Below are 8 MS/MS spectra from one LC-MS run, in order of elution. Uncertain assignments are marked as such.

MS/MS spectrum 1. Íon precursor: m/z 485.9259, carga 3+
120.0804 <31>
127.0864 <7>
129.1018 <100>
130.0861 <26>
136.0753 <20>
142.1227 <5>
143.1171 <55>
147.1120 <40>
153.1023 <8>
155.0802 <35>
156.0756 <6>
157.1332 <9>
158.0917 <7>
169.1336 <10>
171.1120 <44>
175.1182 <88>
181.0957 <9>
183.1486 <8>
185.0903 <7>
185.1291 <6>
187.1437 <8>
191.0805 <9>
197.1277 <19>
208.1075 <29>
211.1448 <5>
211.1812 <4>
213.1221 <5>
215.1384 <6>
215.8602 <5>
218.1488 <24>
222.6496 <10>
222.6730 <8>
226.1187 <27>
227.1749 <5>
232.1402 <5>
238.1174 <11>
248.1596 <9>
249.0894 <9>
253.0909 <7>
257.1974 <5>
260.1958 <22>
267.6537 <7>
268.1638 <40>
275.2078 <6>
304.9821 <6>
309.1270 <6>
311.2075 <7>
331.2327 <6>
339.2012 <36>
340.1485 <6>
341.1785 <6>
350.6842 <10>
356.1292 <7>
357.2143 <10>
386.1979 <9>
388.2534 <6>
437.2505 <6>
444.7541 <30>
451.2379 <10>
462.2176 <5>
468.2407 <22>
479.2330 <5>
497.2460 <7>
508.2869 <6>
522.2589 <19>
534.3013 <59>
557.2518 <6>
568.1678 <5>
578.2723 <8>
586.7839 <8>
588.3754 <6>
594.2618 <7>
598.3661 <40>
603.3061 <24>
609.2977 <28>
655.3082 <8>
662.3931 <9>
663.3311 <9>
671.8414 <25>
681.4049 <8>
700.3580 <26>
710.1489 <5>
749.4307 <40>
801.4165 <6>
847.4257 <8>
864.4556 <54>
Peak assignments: {"136.0753": "immonium Y", "143.1171": "a2", "153.1023": "b2-H2O", "158.0917": "y1-NH3", "171.1120": "b2", "175.1182": "y1", "267.6537": "y4^2", "309.1270": "int(GNH)", "437.2505": "y3", "534.3013": "y4", "578.2723": "y10-NH3^2", "586.7839": "y10^2", "662.3931": "y5", "663.3311": "y12-NH3^2", "671.8414": "y12^2", "749.4307": "y6", "847.4257": "y7-NH3", "864.4556": "y7"}
Peptide: IGIGNHN(deam)SKPVYR
Confidence: 99%
Calculated monoisotopic mass: 1454.7630 Da; Precursor error: -4.9 ppm; Cleavages seen: 9 of 12; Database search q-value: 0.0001

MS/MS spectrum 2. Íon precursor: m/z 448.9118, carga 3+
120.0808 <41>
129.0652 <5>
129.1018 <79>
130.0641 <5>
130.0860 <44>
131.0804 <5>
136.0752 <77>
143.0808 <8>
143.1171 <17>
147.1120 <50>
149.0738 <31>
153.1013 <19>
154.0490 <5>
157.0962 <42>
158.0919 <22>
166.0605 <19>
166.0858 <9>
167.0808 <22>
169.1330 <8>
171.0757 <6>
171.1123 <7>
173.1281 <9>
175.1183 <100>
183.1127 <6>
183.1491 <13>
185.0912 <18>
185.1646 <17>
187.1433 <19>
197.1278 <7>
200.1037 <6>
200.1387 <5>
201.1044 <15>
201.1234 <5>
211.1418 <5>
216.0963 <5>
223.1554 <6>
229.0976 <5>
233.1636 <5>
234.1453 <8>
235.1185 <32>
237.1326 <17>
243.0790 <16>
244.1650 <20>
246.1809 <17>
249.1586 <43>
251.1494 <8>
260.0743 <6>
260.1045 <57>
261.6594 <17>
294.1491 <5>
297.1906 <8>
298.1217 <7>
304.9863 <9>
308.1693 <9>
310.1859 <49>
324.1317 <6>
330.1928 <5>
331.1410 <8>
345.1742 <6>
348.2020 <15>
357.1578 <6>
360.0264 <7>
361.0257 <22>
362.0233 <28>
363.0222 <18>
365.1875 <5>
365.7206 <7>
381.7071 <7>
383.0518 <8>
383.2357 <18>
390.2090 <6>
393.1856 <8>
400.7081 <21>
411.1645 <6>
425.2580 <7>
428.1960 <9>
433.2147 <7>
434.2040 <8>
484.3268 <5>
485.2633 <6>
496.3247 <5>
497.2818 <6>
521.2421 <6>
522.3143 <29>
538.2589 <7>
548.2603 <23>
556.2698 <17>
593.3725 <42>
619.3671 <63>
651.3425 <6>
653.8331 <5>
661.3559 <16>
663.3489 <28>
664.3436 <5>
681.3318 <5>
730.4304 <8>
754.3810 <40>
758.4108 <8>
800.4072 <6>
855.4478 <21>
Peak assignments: {"129.1018": "y1-H2O", "130.0860": "y1-NH3", "147.1120": "y1", "157.0962": "a2", "167.0808": "b2-H2O", "185.0912": "b2", "246.1809": "y2", "297.1906": "y5^2", "298.1217": "b3-H2O", "365.7206": "y6^2", "383.2357": "y3", "496.3247": "y4", "593.3725": "y5", "730.4304": "y6"}
Peptide: SPMQAVHPIHVK at M+1
Confidence: 99%
Calculated monoisotopic mass: 1342.7180 Da; Cleavages seen: 7 of 11; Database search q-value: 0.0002

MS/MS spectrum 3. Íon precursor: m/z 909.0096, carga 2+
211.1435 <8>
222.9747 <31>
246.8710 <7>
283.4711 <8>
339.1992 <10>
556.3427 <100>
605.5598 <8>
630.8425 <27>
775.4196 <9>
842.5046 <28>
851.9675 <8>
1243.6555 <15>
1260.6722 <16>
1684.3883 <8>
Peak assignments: {"211.1435": "int(PL)", "556.3427": "y5", "630.8425": "b11^2", "775.4196": "b6", "1243.6555": "b11-NH3", "1260.6722": "b11"}
Peptide: RRPLHDSVALDPLQAK at M+1
Confidence: 60%

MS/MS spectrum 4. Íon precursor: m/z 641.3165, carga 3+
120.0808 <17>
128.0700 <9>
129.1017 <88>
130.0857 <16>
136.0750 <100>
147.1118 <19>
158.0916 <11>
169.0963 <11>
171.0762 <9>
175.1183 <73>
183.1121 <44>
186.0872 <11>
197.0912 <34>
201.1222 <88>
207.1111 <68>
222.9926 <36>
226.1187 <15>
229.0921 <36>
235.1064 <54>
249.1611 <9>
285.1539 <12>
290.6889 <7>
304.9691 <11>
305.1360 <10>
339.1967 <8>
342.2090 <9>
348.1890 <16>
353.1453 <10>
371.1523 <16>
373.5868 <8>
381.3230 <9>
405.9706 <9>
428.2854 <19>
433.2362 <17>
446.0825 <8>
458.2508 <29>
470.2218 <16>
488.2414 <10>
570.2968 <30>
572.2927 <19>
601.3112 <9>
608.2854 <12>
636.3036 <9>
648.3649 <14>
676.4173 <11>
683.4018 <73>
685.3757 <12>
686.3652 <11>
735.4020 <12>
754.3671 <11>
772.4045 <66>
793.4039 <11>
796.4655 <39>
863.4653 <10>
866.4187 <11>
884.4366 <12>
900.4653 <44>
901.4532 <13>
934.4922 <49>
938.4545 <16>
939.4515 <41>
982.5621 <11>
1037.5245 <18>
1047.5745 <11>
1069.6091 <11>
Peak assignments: {"136.0750": "immonium Y", "158.0916": "y1-NH3", "175.1183": "y1", "201.1222": "a2", "285.1539": "int(VGQ)", "458.2508": "y3", "572.2927": "y4", "685.3757": "y5", "772.4045": "y6", "866.4187": "b8-H2O", "900.4653": "y7", "1037.5245": "y8"}
Peptide: EVGQHGLYHQSLNPWR at M+1
Confidence: 99%
Calculated monoisotopic mass: 1919.9391 Da; Cleavages seen: 7 of 15; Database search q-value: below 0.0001

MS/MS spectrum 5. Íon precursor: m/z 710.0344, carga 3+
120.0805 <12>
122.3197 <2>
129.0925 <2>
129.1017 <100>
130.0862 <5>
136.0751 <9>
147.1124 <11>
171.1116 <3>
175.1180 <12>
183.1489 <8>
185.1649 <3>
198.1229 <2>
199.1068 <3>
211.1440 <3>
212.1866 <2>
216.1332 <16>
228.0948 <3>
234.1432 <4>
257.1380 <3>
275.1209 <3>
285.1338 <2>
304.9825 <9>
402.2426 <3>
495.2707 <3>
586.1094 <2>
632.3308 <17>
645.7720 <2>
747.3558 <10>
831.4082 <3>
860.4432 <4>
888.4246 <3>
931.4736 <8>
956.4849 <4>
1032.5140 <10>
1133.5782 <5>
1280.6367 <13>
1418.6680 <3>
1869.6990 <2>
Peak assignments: {"120.0805": "immonium F", "175.1180": "y1", "198.1229": "b2-H2O", "199.1068": "b2-NH3", "216.1332": "b2", "257.1380": "y4-H2O^2", "402.2426": "y3", "495.2707": "int(PLFH)", "632.3308": "y5", "747.3558": "y6", "860.4432": "y7", "931.4736": "y8", "956.4849": "y16^2", "1032.5140": "y9", "1133.5782": "y10", "1280.6367": "y11"}
Peptide: SKPLFHHFTTAIDTENIR at M+1
Confidence: 99%
Calculated monoisotopic mass: 2126.0909 Da; Cleavages seen: 10 of 17; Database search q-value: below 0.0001

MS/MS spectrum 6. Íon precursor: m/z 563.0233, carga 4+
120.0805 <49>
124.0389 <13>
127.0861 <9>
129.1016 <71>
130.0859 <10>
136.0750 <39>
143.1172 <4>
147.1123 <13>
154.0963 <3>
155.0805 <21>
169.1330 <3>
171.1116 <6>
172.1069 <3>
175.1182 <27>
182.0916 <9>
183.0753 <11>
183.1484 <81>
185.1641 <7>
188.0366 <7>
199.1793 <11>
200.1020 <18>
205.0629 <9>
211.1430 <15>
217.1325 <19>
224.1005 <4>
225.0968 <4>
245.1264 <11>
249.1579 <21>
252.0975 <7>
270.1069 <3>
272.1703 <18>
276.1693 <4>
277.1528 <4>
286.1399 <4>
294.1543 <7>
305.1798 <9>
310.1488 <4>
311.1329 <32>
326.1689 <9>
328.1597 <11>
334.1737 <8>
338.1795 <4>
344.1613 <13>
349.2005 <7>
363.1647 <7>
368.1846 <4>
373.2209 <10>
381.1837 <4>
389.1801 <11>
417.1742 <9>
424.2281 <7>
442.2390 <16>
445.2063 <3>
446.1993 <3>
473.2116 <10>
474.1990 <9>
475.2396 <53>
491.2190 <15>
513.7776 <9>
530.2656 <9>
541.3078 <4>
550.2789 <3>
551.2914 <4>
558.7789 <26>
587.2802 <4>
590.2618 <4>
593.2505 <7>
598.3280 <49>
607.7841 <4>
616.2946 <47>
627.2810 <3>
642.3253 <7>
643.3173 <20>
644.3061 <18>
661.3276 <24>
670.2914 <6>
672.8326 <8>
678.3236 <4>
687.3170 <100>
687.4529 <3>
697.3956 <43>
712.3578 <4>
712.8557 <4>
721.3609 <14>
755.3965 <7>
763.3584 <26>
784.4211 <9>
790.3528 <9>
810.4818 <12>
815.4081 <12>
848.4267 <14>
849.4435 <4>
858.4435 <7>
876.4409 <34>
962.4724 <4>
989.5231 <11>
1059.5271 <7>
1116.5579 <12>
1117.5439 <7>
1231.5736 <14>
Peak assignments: {"120.0805": "immonium F", "127.0861": "int(GP-CO)", "136.0750": "immonium Y", "143.1172": "int(LG-CO)", "155.0805": "int(GP)", "171.1116": "int(LG)", "172.1069": "a2", "175.1182": "y1", "182.0916": "b2-H2O", "183.0753": "b2-NH3", "183.1484": "int(PI-CO)", "200.1020": "b2", "205.0629": "int(GM(ox))", "211.1430": "int(PI)", "217.1325": "int(PF-CO)", "245.1264": "int(PF)", "249.1579": "int(YL-CO)", "270.1069": "int(N(deam)GP)", "276.1693": "int(FK)", "277.1528": "int(YL)", "286.1399": "int(IN(deam)G)", "310.1488": "b3-H2O", "311.1329": "b3-NH3", "326.1689": "int(PIN(deam))", "328.1597": "b3", "334.1737": "int(YLG)", "338.1795": "y2", "344.1613": "y5^2", "363.1647": "int(AQY)", "373.2209": "int(PFK)", "417.1742": "int(N(deam)GPF)", "473.2116": "b4-H2O", "474.1990": "b4-NH3", "475.2396": "y3", "491.2190": "b4", "530.2656": "y8^2", "558.7789": "y9^2", "587.2802": "b5-NH3", "590.2618": "y4", "607.7841": "y10-NH3^2", "616.2946": "y10^2", "643.3173": "b6-H2O", "644.3061": "b6-NH3", "661.3276": "b6", "670.2914": "y5-NH3", "672.8326": "y11^2", "687.3170": "y5", "712.3578": "y12-H2O^2", "712.8557": "y12-NH3^2", "721.3609": "y12^2", "790.3528": "b7-H2O", "815.4081": "y6", "962.4724": "y7", "1059.5271": "y8", "1116.5579": "y9", "1231.5736": "y10"}
Peptide: QAQYLGM(ox)PIN(deam)GPFKPDHYR
Confidence: 99%
Calculated monoisotopic mass: 2248.0735 Da; Precursor error: -4.2 ppm; Cleavages seen: 16 of 18; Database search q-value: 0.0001

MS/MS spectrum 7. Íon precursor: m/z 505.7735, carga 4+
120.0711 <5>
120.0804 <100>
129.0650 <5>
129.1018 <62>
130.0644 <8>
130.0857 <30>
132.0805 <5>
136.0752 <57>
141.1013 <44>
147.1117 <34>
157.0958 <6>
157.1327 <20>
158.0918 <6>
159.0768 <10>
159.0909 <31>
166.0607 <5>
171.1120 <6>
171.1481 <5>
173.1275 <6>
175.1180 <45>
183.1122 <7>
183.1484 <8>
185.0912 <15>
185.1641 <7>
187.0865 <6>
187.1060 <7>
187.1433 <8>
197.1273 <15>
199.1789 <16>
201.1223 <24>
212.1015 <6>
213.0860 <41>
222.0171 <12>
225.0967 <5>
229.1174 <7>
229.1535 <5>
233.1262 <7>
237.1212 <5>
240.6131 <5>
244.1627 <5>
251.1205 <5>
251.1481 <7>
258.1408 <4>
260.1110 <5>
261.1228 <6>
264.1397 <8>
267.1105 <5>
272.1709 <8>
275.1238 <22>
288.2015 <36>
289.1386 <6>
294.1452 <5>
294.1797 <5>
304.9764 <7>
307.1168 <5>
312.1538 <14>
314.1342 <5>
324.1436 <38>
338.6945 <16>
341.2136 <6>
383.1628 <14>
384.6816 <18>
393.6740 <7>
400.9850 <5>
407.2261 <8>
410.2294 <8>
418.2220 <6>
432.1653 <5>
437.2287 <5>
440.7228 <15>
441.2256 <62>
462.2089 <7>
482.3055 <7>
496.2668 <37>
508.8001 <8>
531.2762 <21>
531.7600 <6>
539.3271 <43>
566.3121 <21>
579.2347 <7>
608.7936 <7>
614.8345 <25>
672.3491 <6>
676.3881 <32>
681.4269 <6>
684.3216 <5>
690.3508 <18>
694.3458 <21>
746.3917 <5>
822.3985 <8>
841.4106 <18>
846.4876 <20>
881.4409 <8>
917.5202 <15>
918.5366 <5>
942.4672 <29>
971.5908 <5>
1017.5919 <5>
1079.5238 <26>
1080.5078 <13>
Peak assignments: {"159.0768": "b2", "229.1535": "y2", "240.6131": "b5^2", "289.1386": "b6^2", "338.6945": "y6^2", "383.1628": "b4", "410.2294": "y12^3", "462.2089": "b5-H2O", "482.3055": "y4", "508.8001": "y10^2", "539.3271": "y5", "566.3121": "y11^2", "614.8345": "y12^2", "672.3491": "b14^2", "676.3881": "y6", "690.3508": "b7", "846.4876": "y8", "917.5202": "y9"}
Peptide: GTHSPPLTPDVAGLHGPRPL at M+1
Confidence: 99%
Calculated monoisotopic mass: 2018.0698 Da; Cleavages seen: 14 of 19; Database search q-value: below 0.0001

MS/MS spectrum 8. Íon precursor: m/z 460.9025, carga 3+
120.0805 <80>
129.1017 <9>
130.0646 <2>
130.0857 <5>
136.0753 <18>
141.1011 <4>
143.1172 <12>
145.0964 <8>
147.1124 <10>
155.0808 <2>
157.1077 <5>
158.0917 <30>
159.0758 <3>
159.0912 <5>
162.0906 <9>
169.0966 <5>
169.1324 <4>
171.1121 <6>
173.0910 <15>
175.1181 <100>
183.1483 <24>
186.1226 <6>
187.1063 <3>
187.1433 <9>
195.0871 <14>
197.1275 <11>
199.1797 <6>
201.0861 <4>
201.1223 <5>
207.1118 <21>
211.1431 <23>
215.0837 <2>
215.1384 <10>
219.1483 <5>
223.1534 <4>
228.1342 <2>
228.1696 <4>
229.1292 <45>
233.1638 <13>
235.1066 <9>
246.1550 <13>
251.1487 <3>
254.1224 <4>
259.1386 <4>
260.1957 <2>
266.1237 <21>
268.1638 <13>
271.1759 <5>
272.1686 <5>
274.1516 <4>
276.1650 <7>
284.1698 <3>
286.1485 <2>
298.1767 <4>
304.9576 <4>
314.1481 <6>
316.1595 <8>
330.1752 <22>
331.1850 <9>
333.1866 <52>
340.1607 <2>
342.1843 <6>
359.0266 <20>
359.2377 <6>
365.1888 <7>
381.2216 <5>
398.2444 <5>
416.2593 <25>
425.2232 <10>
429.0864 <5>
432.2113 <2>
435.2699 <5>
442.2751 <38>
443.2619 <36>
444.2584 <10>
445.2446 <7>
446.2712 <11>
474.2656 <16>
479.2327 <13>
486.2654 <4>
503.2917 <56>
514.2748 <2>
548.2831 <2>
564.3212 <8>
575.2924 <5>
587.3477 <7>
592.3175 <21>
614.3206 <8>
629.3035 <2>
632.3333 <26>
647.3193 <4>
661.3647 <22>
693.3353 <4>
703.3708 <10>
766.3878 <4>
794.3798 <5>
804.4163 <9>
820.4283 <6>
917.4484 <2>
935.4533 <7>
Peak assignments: {"120.0805": "immonium F", "157.1077": "y1-H2O", "158.0917": "y1-NH3", "175.1181": "y1", "207.1118": "a2", "228.1342": "int(GLG)", "235.1066": "b2", "259.1386": "y2-NH3", "276.1650": "y2", "298.1767": "int(SPL)", "314.1481": "b3-H2O", "316.1595": "y3-NH3", "333.1866": "y3", "342.1843": "int(PLM)", "445.2446": "b4", "446.2712": "y4", "486.2654": "y5-NH3", "503.2917": "y5", "614.3206": "y6-H2O", "632.3333": "y6", "703.3708": "y7", "804.4163": "y8", "917.4484": "y9-H2O", "935.4533": "y9"}
Peptide: FSPLMTAEGLGTR at M+1
Confidence: 99%
Calculated monoisotopic mass: 1378.6915 Da; Cleavages seen: 10 of 12; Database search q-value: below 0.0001

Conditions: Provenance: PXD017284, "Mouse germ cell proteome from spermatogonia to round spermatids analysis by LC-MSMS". The sample was taken from Mus musculus. Conditions of this sample: material: male germ cells; fraction: fraction 4. The protease here was trypsin. MS2 spectra: HCD, acquired on Q Exactive HF.